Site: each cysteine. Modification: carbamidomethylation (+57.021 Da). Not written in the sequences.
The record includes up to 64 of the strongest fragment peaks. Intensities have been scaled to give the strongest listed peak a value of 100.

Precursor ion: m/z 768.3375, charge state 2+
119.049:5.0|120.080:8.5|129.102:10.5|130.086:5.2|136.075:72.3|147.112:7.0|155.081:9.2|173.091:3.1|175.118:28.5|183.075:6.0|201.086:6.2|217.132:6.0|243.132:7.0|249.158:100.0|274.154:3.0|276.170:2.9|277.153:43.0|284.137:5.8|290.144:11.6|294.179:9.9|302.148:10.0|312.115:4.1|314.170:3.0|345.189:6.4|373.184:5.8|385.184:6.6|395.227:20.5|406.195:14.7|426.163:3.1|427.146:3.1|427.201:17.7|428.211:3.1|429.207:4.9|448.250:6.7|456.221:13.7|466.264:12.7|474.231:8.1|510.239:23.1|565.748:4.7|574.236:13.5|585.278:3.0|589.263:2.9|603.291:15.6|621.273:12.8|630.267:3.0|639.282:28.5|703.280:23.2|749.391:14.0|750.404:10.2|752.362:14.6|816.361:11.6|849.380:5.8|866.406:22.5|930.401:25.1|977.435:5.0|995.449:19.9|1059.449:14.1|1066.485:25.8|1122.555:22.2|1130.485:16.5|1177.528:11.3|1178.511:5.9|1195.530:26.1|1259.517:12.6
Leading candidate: YLEAENLEM[+15.9949]HDR, probability 99%
Modifications: oxidation on M9
Molecular formula: C64H98N18O24S
Intensity explained: 68%
Protein match: Tuftelin (TUFT1, Q9NNX1)
Position in protein: 332-343
Identified fragments:
119.049:5.0 unassigned|120.080:8.5 unassigned|129.102:10.5 unassigned|130.086:5.2 unassigned|136.075:72.3 imm Y|147.112:7.0 unassigned|155.081:9.2 unassigned|173.091:3.1 int(EA-CO)|175.118:28.5 y1|183.075:6.0 int(EA-H2O)|201.086:6.2 int(EA)|217.132:6.0 unassigned|243.132:7.0 int(LE)|249.158:100.0 a2|274.154:3.0 unassigned|276.170:2.9 unassigned|277.153:43.0 b2|284.137:5.8 unassigned|290.144:11.6 y2|294.179:9.9 unassigned|302.148:10.0 unassigned|312.115:4.1 unassigned|314.170:3.0 int(LEA)|345.189:6.4 unassigned|373.184:5.8 unassigned|385.184:6.6 unassigned|395.227:20.5 unassigned|406.195:14.7 b3|426.163:3.1 unassigned|427.146:3.1 unassigned|427.201:17.7 y3|428.211:3.1 int(AENL)|429.207:4.9 unassigned|448.250:6.7 unassigned|456.221:13.7 unassigned|466.264:12.7 unassigned|474.231:8.1 unassigned|510.239:23.1 y4-CH4SO|565.748:4.7 y9 2+|574.236:13.5 y4|585.278:3.0 unassigned|589.263:2.9 unassigned|603.291:15.6 unassigned|621.273:12.8 unassigned|630.267:3.0 y10 2+|639.282:28.5 y5-CH4SO|703.280:23.2 y5|749.391:14.0 unassigned|750.404:10.2 unassigned|752.362:14.6 y6-CH4SO|816.361:11.6 y6|849.380:5.8 unassigned|866.406:22.5 y7-CH4SO|930.401:25.1 y7|977.435:5.0 unassigned|995.449:19.9 y8-CH4SO|1059.449:14.1 y8|1066.485:25.8 y9-CH4SO|1122.555:22.2 unassigned|1130.485:16.5 y9|1177.528:11.3 unassigned|1178.511:5.9 unassigned|1195.530:26.1 y10-CH4SO|1259.517:12.6 y10

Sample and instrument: This sample is of Homo sapiens origin. Tandem mass spectra were obtained by HCD.